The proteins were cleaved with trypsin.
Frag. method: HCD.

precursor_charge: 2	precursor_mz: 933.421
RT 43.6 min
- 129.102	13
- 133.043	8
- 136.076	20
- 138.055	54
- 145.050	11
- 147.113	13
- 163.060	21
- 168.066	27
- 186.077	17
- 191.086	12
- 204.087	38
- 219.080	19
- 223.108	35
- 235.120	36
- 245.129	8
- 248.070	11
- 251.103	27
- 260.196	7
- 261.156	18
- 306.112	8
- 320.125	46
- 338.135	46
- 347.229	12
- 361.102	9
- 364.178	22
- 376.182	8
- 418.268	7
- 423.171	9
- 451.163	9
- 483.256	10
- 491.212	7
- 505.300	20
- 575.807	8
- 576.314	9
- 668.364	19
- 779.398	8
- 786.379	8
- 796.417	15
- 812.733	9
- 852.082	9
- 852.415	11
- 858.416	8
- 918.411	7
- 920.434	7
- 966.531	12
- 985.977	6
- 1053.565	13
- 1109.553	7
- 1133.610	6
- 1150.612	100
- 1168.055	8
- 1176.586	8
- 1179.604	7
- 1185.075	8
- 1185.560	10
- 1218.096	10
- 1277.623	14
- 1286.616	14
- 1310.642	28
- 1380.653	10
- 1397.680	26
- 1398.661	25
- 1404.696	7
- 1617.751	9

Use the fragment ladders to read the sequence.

In neutral form, the 2+ precursor at m/z 933.421 has a mass of 1864.827 Da.

y ladder as read from the C-terminus, with water plus a proton (19.018) as the base:
y1 147.113: +128.095 = K
y2 260.196: +113.083 = L/I
y3 347.229: +87.033 = S
y4 418.268: +71.039 = A
y5 505.300: +87.032 = S
y6 668.364: +163.064 = Y
y7 796.417: +128.053 = Q
y9 966.531: +170.114 = a gap that fits A + V, or G + L/I (order open)
y10 1053.565: +87.034 = S
y11 1150.612: +97.047 = P
y12 1310.642: +160.030 = C(+57.02)
y13 1397.680: +87.038 = S
Gap between the last y ion and the whole peptide (MH+): 468.15 = an unread stretch

b series, read from the N-terminus, beginning at a proton (1.007):
b2 251.103: +250.096 = a gap that fits S + Y (order open)
b3 338.135: +87.032 = S

From b 338.135, y 1397.680 and the neutral mass: 131.03 = M

That gives [250.096]SMSC(cam)PS[170.114]QYSASLK; these steps do not settle the rest. I and L are not distinguished.

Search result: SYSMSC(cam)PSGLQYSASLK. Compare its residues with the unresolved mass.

250.096 = SY (calculated 250.095)
170.114 = GL (calculated 170.106)
Its calculated mass is 1864.834 Da, and the precursor gives 1864.827.

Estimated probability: 90%
Peaks accounted for:
129.102  y1-H2O
133.043  imm C(cam)
136.076  imm Y
147.113  y1
191.086  internal-SM-CO
219.080  internal-SM
223.108  a2
248.070  internal-SC(cam)
251.103  b2
260.196  y2
306.112  internal-SMS
320.125  b3-H2O
338.135  b3
347.229  y3
418.268  y4
451.163  b4-H2O
483.256  internal-PSGLQ
505.300  y5
575.807  y11++
576.314  y11++ isotope
668.364  y6
779.398  y7-NH3
796.417  y7
966.531  y9
1053.565  y10
1150.612  y11
1310.642  y12
1380.653  y13-NH3
1397.680  y13